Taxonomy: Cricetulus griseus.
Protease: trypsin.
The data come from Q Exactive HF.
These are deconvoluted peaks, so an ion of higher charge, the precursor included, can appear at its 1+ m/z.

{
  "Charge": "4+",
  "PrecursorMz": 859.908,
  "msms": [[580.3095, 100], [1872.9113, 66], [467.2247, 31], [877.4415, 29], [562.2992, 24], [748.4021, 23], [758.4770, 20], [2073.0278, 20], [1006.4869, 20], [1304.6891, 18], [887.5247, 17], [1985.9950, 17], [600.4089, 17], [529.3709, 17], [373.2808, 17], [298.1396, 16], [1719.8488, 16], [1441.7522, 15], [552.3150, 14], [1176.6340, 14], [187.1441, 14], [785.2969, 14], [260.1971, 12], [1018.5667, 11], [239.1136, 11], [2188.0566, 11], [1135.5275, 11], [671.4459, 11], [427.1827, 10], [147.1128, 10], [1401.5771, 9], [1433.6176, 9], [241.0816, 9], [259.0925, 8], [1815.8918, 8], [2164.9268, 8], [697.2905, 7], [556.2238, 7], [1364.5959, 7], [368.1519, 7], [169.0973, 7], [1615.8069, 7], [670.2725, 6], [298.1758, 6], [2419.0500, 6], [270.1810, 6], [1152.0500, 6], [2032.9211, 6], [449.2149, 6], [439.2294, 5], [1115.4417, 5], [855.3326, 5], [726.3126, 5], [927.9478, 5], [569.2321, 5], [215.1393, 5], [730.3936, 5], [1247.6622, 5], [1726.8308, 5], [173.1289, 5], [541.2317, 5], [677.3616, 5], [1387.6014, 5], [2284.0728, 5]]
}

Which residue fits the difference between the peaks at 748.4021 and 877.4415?
The gap equals 129.0394 and corresponds to glutamate (E), which has a residue mass of 129.0426.

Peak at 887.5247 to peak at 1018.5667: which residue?
That is a gap of 131.0420, so it matches methionine (M) (residue mass 131.0405).

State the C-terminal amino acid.
Lysine, K.

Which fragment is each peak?
y1 = 147.1128 | PA internal = 169.0973 | y3++ = 187.1441 | b2 = 239.1136 | EE-H2O internal = 241.0816 | EE internal = 259.0925 | y2 = 260.1971 | GVL internal = 270.1810 | PAE internal = 298.1396 | y3 = 373.2808 | PAEE internal = 427.1827 | b8++ = 439.2294 | b4-H2O = 449.2149 | b4 = 467.2247 | y5 = 529.3709 | a5 = 552.3150 | PAEEE internal = 556.2238 | b5-H2O = 562.2992 | b5 = 580.3095 | y6 = 600.4089 | PAEEEN internal = 670.2725 | y7 = 671.4459 | b6 = 677.3616 | b13++ = 726.3126 | b7-H2O = 730.3936 | b7 = 748.4021 | y8 = 758.4770 | b8 = 877.4415 | y9 = 887.5247 | y20-H2O++ = 927.9478 | b9 = 1006.4869 | y10 = 1018.5667 | b10 = 1135.5275 | y12 = 1176.6340 | y13 = 1247.6622 | y14 = 1304.6891 | b12 = 1364.5959 | b13-H2O = 1433.6176 | y15 = 1441.7522 | y17 = 1615.8069 | y18-H2O = 1726.8308 | y19 = 1815.8918 | y20 = 1872.9113 | y21 = 1985.9950 | y22 = 2073.0278 | y23 = 2188.0566 | y24-H2O = 2284.0728 | b24 = 2419.0500

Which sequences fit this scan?
HTEVLPAEEENDSLGAESSHGASAMESAAGVLIK
Chance of being right: 0.99
Other possibilities: n/a

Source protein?
Enhancer of mRNA-decapping protein 4 (Edc4, A0A9J7FMR8), residues 474 to 507 (not unique: other genes encoding it, 1).

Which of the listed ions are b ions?
b2, b4, b5, b6, b7, b8, b9, b10, b12, b13 and b24.

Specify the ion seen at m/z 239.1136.
The peak at m/z 239.1136 is the ion b2, which here means the first 2 residues (HT), charge 1+.

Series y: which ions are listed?
y1, y2, y3, y5, y6, y7, y8, y9, y10, y12, y13, y14, y15, y17, y19, y20, y21, y22 and y23.